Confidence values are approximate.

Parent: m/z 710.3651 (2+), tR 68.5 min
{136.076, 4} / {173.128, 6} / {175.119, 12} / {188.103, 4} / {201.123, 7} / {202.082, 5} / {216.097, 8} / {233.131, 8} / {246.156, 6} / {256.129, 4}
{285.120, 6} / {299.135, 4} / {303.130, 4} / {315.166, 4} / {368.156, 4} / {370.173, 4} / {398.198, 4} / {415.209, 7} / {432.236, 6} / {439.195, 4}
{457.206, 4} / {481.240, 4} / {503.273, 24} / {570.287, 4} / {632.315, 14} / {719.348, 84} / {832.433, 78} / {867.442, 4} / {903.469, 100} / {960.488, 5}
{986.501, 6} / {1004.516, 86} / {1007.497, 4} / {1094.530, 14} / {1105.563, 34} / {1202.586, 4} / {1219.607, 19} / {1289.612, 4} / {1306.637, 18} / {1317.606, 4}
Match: LSNTTAISEAWAR
Assignment confidence: 99%
Mass error: +0.2 ppm | Intensity explained: 88% | Bond coverage: 12 of 12 | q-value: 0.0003 | Source protein: Tubulin/FtsZ 2-layer sandwich domain-containing protein (g.28699, A0A1B6EJZ0) | Neutral mass: 1418.716 Da
Ion assignments:
m/z 173.128: a2
m/z 175.119: y1
m/z 188.103: internal NT-28
m/z 201.123: b2
m/z 202.082: internal SN
m/z 216.097: internal NT
m/z 246.156: y2
m/z 285.120: internal SNT-18
m/z 303.130: internal SNT
m/z 315.166: b3
m/z 415.209: y3-17
m/z 432.236: y3
m/z 503.273: y4
m/z 570.287: b6-18
m/z 632.315: y5
m/z 719.348: y6
m/z 832.433: y7
m/z 903.469: y8
m/z 986.501: y9-18
m/z 1004.516: y9
m/z 1105.563: y10
m/z 1202.586: y11-17
m/z 1219.607: y11
m/z 1289.612: y12-17
m/z 1306.637: y12

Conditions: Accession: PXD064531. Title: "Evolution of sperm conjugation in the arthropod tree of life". Experimental condition: organism: Cuerna striata; material: spermatostyles (pooled from several males); extract: SDS-PAGE gel slice, in-gel tryptic digest; fraction: gel slice 2. Proteins were proteolysed with trypsin. Mass spectrometer: Orbitrap Fusion Lumos.